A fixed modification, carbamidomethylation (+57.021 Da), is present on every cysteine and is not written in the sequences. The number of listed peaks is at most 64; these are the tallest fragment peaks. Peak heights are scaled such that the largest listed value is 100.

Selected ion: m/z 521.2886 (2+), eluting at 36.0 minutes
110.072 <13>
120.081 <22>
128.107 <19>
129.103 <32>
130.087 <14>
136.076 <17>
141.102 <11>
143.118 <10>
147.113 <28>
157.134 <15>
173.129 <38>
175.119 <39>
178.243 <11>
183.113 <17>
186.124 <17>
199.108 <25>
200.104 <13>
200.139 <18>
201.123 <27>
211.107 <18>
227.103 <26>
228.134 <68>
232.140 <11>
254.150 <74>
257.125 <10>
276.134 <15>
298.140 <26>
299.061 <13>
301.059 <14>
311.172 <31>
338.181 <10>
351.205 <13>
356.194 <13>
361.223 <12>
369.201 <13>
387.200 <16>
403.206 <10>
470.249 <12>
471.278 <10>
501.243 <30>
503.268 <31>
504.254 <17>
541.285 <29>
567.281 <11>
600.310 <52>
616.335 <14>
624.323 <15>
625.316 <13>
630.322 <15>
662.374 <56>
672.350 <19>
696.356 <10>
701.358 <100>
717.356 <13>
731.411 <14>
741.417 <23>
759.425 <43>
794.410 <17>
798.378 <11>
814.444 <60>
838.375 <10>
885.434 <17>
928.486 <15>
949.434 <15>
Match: LNITVNPDR (0.65) / LNLTVNPDR (0.35)
Observed mass: 1040.563 Da
Peak annotations for the leading candidate:
ion	m/z
y1	175.119
a2	200.139
b2-NH3	211.107
b2	228.134
internal VNP	311.172
y3	387.200
y4	501.243
y5	600.310
y6	701.358
y7	814.444
y8	928.486
Probably mixed in: VTPEAINFM(ox)ATHGR [z=3] - b2 201.123, y2 232.140, y3 369.201, y4 470.249, y5 541.285, y8 949.434

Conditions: The sample originates from Moorella thermoacetica ATCC 39073. Conditions of this sample: strain: ATCC 39073. Proteins were proteolysed with trypsin. Which instrument and fragmentation? Orbitrap Fusion Lumos and HCD.